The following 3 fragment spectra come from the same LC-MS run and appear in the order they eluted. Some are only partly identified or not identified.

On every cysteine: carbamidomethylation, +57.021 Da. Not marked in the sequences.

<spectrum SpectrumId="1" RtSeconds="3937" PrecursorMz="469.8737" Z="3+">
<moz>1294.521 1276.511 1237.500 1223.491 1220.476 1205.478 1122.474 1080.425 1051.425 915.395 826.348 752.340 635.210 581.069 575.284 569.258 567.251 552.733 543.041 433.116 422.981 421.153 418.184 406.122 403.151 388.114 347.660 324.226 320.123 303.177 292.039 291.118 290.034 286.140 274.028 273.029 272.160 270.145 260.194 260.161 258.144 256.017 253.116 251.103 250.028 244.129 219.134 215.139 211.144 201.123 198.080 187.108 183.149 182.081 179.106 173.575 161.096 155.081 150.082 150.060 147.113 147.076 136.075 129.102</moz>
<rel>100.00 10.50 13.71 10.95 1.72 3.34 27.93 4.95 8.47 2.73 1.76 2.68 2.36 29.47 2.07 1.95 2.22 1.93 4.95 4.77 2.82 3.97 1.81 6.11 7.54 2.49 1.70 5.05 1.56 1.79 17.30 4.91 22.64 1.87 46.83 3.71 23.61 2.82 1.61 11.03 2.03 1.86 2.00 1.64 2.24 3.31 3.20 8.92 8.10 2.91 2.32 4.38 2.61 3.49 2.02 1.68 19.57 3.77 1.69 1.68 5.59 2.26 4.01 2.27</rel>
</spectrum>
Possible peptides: not identified

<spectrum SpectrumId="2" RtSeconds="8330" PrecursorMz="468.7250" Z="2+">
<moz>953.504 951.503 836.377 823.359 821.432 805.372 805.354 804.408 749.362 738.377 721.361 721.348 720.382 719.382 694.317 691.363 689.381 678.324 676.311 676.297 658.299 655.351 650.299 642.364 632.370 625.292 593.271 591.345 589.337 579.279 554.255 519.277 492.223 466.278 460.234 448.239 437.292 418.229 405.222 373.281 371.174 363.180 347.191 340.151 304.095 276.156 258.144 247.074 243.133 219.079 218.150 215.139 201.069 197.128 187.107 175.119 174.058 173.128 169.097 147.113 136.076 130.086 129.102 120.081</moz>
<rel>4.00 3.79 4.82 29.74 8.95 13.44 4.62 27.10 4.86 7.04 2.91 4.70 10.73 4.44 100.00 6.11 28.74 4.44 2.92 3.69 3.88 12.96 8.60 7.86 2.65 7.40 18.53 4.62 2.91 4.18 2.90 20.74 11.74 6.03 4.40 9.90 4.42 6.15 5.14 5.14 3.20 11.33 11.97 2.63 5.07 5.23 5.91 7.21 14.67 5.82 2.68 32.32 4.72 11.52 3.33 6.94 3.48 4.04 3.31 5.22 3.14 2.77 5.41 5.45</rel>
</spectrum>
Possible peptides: {"ELDMTAEK": "highly likely"}
Theoretical neutral mass: 935.4270 Da; Error: +9.0 ppm; Residues whose order the peaks leave open: E1-L2
Fragment matches:
- 215.139: a2
- 243.133: b2
- 347.191: y3
- 448.239: y4
- 258.144: y2-18
- 129.102: y1-18
- 276.156: y2
- 147.113: y1
- 579.279: y5
- 676.297: y6-18
- 130.086: y1-17
- 340.151: b3-18

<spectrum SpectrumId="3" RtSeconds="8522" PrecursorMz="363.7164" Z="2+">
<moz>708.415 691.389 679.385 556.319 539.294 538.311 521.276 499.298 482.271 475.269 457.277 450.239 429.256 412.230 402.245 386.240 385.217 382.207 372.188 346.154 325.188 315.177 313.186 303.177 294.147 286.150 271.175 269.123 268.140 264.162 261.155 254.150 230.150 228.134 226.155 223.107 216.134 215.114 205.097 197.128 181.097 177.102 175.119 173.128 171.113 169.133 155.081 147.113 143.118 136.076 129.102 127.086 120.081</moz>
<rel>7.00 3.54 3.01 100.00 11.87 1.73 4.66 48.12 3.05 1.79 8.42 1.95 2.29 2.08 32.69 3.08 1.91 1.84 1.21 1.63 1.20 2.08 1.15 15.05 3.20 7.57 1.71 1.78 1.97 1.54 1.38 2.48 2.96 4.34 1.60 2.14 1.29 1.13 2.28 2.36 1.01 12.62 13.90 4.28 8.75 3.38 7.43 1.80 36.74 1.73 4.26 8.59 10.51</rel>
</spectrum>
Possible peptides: {"GLGPVQR": "highly likely"}
Theoretical neutral mass: 725.4184 Da; Error: -0.2 ppm; Residues whose order the peaks leave open: G1-L2
Fragment matches:
- 556.319: y5
- 499.298: y4
- 143.118: a2
- 402.245: y3
- 303.177: y2
- 175.119: y1
- 539.294: y5-17
- 171.113: b2
- 127.086: int GP-28
- 286.150: y2-17
- 155.081: int GP
- 228.134: b3
- 169.133: int PV-28
- 482.271: y4-17
- 254.150: int GPV
- 197.128: int PV
- 385.217: y3-17
- 382.207: int GPVQ
- 325.188: b4

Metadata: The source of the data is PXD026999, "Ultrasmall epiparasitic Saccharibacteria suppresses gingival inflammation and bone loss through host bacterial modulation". Organism(s): Schaalia odontolytica. The study asks how association with the ultrasmall epibiont Saccharibacteria (TM7) changes its host bacterium Schaalia odontolytica XH001 and its ability to induce periodontal inflammation. Cell wall proteomes of XH001 cultures with and without the TM7 epibiont (5 biological replicates each) were compared by nanoLC-MS/MS. Sample details: material: cell wall; medium: brain heart infusion (BHI) broth; time: 24 h growth; extract: mutanolysin-released cell wall proteins. Digest: trypsin. Mass spectrometer: Orbitrap Fusion.